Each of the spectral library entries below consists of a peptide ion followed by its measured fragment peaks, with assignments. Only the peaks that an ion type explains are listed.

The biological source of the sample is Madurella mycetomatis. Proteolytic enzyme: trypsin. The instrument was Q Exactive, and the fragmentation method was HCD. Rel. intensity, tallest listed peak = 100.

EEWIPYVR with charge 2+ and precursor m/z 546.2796
1. 158.092 5 y1-NH3+
2. 159.092 74 immonium W
3. 175.119 25 y1+
4. 231.097 13 a2+
5. 233.128 16 internal-PY-CO
6. 235.143 5 internal-YV-CO
7. 241.082 6 b2-H2O+
8. 257.160 9 y2-NH3+
9. 259.092 14 b2+
10. 261.123 19 internal-PY
11. 263.138 2 internal-YV
12. 267.655 3 y4++
13. 274.187 4 y2+
14. 360.193 7 internal-PYV
15. 374.208 3 internal-IPY
16. 420.223 6 y3-NH3+
17. 427.160 9 b3-H2O+
18. 437.250 7 y3+
19. 445.175 2 b3+
20. 517.279 16 y4-NH3+
21. 534.304 100 y4+
22. 647.386 15 y5+
23. 833.464 15 y6+
Posterior probability: 99%

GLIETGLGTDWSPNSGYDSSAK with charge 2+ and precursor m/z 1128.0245
1. 143.117 8 a2+
2. 147.113 6 y1+
3. 159.091 6 immonium W
4. 171.113 12 b2+
5. 212.103 9 internal-PN
6. 243.133 18 internal-IE
7. 284.198 11 b3+
8. 305.181 9 y3+
9. 392.213 18 y4+
10. 507.242 27 y5+
11. 553.294 11 b6-H2O+
12. 571.310 10 b6+
13. 634.246 20 internal-PNSGYD
14. 727.322 21 y7+
15. 814.361 24 y8+
16. 1007.424 15 y10-H2O+
17. 1025.454 100 y10+
18. 1112.496 43 y11+
19. 1298.576 22 y12+
20. 1413.570 11 y13+
Posterior probability: 99%

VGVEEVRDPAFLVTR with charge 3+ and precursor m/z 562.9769
1. 157.097 25 b2+
2. 158.092 10 y1-NH3+
3. 169.097 8 internal-PA
4. 175.119 61 y1+
5. 183.113 10 internal-VT-H2O
6. 185.165 36 internal-LV-CO
7. 201.123 21 internal-VT
8. 213.160 27 internal-LV
9. 229.118 11 internal-VE
10. 259.092 9 internal-EE
11. 259.140 18 y2-NH3+
12. 286.140 11 internal-GVE
13. 316.165 12 internal-PAF
14. 358.210 11 y3-NH3+
15. 371.207 9 internal-VRD
16. 375.235 15 y3+
17. 488.319 18 y4+
18. 587.341 34 y10++
19. 635.385 19 y5+
20. 651.859 17 y11++
21. 716.383 53 y12++
22. 765.918 24 y13++
23. 794.428 82 y14++
24. 803.478 100 y7+
Posterior probability: 99%